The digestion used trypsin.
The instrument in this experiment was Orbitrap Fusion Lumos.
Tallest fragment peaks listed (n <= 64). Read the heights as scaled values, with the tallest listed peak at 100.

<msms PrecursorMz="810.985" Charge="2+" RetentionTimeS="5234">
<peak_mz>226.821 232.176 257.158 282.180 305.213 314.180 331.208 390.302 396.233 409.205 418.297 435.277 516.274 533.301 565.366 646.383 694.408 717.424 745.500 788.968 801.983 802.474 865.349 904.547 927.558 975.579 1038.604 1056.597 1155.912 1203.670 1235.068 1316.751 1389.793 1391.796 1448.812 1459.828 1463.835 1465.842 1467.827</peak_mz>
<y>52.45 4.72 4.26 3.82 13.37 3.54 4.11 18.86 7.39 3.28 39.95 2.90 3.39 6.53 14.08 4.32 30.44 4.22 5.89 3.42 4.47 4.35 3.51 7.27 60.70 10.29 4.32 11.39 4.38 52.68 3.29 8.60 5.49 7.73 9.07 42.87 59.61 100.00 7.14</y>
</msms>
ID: [+304.2071]-IFEPLALTTGVR, confident, 99%
PTMs: a TMTpro tag on the N-terminus
Elemental formula: C69[13C]7H126N16[15N]2O20
Theoretical neutral mass: 1619.9571 Da
Backbone bonds with an ion: 7 of 11
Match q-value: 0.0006
Precursor neutral mass: 1619.955 Da
Order taken from the database: P4-L5, G10-R12
Peaks accounted for:
- y3, 331.208
- y5, 533.301
- y6, 646.383
- y7, 717.424
- y9, 927.558
- y10, 1056.597
- y11, 1203.670
- b1, 418.297
- b2, 565.366
- b3, 694.408
- b5, 904.547
- b6, 975.579
- y2-17, 257.158
- y3-17, 314.180
- y5-17, 516.274
- a1, 390.302
- parent-18^2, 801.983
- parent-17^2, 802.474
- internal PLA, 282.180
- whole tag, 305.213